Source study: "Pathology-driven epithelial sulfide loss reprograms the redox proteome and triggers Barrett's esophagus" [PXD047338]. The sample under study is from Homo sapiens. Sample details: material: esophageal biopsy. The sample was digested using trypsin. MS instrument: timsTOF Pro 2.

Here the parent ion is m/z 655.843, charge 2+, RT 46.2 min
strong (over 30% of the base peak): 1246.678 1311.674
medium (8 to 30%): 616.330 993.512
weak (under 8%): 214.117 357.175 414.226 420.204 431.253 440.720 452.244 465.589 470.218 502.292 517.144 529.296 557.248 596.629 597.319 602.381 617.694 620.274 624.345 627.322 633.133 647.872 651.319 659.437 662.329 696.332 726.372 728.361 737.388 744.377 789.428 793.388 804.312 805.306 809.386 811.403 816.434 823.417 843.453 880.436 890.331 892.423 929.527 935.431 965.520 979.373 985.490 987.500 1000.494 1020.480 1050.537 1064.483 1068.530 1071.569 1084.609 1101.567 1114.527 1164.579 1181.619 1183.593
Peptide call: RSSIM(+15.99)AFAIGNK (strong, 90%)
Chemical formula: C56H95N17O17S; Bond coverage: 6 of 11; Neutral mass: 1309.671 Da; Order not shown by the fragments: R1-A6
Fragment matches:
| m/z | ion |
|---|---|
| 431.253 | y4 |
| 502.292 | y5 |
| 662.329 | b6 |
| 809.386 | b7 |
| 880.436 | b8 |
| 440.720 | b8 2+ |
| 993.512 | b9 |
| 1050.537 | b10 |
| 1164.579 | b11 |
| 816.434 | b8-CH4SO |
| 965.520 | a9 |